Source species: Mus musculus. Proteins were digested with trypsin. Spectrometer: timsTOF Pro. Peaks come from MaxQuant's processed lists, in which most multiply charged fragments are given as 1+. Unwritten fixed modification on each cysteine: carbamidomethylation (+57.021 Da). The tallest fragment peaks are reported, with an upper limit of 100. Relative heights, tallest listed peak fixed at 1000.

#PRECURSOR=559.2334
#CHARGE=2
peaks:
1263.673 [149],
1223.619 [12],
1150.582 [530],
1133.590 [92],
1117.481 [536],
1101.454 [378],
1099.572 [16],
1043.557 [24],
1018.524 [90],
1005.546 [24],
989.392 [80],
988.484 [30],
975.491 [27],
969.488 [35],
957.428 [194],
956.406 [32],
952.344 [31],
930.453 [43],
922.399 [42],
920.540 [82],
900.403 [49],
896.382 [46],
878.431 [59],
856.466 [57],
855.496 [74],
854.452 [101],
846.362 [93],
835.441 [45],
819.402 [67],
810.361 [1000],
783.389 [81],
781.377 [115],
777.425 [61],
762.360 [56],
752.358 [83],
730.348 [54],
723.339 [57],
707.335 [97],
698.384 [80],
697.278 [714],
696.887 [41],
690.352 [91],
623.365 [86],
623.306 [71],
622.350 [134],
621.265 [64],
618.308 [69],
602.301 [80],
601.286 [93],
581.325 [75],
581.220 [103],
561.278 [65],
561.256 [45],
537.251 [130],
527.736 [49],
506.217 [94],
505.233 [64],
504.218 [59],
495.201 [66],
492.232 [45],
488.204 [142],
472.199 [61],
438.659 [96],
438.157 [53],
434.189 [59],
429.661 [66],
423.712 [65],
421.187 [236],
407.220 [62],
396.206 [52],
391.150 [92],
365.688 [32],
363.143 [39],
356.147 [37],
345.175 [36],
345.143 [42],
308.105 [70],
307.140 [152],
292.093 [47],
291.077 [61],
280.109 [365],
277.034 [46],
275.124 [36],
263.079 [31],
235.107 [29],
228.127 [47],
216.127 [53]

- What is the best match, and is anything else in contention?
  CFLCMVCK
Estimated confidence: 98%

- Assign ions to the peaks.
  y2: 307.140
y4: 537.251
y5: 697.278
y6: 810.361
y7: 957.428
b2: 308.105
b3: 421.187
b4: 581.220
a2: 280.109

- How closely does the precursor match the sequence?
  Error in ppm: -5.9 (calculated m/z 559.2367).

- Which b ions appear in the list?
  b2, b3 and b4.